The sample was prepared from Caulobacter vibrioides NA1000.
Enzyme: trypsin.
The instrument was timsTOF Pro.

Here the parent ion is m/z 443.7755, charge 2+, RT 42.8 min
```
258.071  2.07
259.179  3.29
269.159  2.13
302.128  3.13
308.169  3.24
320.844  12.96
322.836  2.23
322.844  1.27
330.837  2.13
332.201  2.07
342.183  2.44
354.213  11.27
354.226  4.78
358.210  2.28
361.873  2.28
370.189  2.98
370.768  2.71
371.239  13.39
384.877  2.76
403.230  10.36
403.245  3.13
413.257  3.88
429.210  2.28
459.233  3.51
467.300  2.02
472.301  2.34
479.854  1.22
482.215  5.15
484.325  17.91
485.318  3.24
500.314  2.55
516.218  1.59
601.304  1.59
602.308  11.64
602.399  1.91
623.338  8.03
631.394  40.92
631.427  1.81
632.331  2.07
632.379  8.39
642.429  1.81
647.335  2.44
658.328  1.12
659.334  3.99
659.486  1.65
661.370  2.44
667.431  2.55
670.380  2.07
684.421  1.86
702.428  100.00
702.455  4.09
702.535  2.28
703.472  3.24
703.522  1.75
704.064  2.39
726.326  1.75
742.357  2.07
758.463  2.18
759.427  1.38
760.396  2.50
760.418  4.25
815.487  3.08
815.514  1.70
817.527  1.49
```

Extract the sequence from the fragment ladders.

The precursor m/z of 443.7755 at charge 2+ translates to a neutral mass of 885.536 Da.

y series, reading in from the C-terminus, initial value water plus a proton (19.018):
y? 371.239: +352.221 = an open gap
y? 484.325: +113.086 = L/I
y? 631.394: +147.069 = F
y? 702.428: +71.034 = A
y? 815.514: +113.086 = L/I
Final y -> MH+: 71.03 = A

These steps get as far as ALAFL[352.221 Da], leaving the gaps open. L = Leu or Ile.

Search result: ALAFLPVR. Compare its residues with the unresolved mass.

352.221 = PVR (calculated 352.222)
Calculated mass 885.544 Da; observed 885.536 Da.

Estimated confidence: 0.99
Peak assignments: 371.239 -> y3; 484.325 -> y4; 631.394 -> y5; 702.428 -> y6; 815.514 -> y7; 403.230 -> b4; 354.213 -> y3-NH3; 467.300 -> y4-NH3; 358.210 -> internal FLP